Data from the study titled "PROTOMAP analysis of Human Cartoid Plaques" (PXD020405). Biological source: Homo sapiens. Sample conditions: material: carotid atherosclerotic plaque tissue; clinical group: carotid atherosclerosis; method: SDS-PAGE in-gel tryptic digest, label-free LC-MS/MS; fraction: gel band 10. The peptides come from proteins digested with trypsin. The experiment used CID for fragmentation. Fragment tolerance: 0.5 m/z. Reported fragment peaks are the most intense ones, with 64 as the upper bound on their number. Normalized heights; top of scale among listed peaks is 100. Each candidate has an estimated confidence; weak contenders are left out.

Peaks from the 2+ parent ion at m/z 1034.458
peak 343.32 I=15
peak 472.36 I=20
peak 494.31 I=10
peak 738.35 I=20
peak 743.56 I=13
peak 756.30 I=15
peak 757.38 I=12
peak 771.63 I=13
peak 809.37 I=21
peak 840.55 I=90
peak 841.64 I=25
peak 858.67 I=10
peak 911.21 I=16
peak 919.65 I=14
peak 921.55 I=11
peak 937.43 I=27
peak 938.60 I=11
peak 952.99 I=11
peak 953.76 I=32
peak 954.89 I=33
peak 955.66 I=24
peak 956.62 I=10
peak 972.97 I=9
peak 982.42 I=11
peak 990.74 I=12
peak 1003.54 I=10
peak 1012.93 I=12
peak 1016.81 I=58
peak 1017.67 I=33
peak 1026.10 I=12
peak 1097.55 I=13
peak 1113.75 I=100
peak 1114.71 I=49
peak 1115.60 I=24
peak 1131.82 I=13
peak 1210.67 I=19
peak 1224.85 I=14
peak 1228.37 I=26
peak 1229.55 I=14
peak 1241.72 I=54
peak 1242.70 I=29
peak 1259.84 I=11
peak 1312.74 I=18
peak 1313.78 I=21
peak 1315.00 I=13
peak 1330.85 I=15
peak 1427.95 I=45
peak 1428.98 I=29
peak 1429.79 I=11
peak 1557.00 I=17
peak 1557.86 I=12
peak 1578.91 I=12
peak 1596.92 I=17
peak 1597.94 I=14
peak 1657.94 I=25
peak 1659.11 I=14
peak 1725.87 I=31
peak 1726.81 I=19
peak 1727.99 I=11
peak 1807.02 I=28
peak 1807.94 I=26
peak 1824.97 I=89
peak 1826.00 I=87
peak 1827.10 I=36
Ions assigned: y3 (343.32), y4 (472.36), y7 (743.56), y8 (840.55), y9 (953.76), y10 (1113.75), y11 (1241.72), y12 (1312.74), y13 (1427.95), y14 (1557.00), y15 (1657.94), y16^2 (911.21), y17^2 (954.89), b6 (756.30), b14 (1596.92), b15 (1725.87), b16 (1824.97), y11-17 (1224.85), b4-18 (494.31), b6-18 (738.35), b7-18 (809.37), b8-18 (937.43), b9-18 (1097.55), b10-18 (1210.67), b14-18 (1578.91), b16-18 (1807.02), y8 13C (841.64), y10 13C (1114.71), y11 13C (1242.70), y13 13C (1428.98), y14 13C (1557.86), b14 13C (1597.94), y15 13C (1659.11), b15 13C (1726.81), b16 13C (1826.00)
Candidate: C(+57.02)SYTEDAQC(+57.02)ID(-18.01)GTIEVPK
ID confidence: leaning
Other contenders: C(+57.02)SYTEDAQC(+57.02)IDGT(-18.01)IEVPK - doubtful
The site of the modification is ambiguous.
Protein match: Beta-2-glycoprotein 1 (APOH, P02749) | Protein's organism: Homo sapiens | Measured neutral mass: 2066.901 Da